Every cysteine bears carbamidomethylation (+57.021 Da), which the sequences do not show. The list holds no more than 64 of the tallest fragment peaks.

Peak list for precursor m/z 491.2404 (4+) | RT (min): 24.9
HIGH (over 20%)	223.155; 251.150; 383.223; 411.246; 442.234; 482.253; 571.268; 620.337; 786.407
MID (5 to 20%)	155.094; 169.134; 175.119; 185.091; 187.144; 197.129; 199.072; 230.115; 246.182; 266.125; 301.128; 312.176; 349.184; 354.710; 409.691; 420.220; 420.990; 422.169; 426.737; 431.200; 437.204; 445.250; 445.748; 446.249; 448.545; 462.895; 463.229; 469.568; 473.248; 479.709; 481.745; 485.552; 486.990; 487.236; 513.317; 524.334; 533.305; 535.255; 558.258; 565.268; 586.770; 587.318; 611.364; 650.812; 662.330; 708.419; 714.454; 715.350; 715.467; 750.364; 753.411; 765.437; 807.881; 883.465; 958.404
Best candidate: HLPDAQGKDNEHSLASSR
Assignment confidence: confident
Calculated mass: 1960.9351 Da
Mass error: -1.3 ppm
Intensity explained: 26%
Cleavages seen: 11 of 17
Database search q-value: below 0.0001
Residues the ladder does not order: H1-L2, A5-Q6, G7-K8, N10-H12
Peak identities: 251.15: b2 | 223.16: a2 | 571.27: y16³⁺ | 620.34: y6 | 650.81: y12²⁺ | 175.12: y1 | 420.22: y4 | 533.31: y5 | 463.23: b4 | 486.99: prec-NH3⁴⁺ | 807.88: y15²⁺ | 558.26: y10²⁺ | 349.18: y3 | 481.75: b9²⁺ | 662.33: b6 | 750.36: y14²⁺

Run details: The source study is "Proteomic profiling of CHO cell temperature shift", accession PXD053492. Organism: Cricetulus griseus. Digestion enzyme: trypsin. Mass spectrometer Orbitrap Eclipse, fragmentation HCD.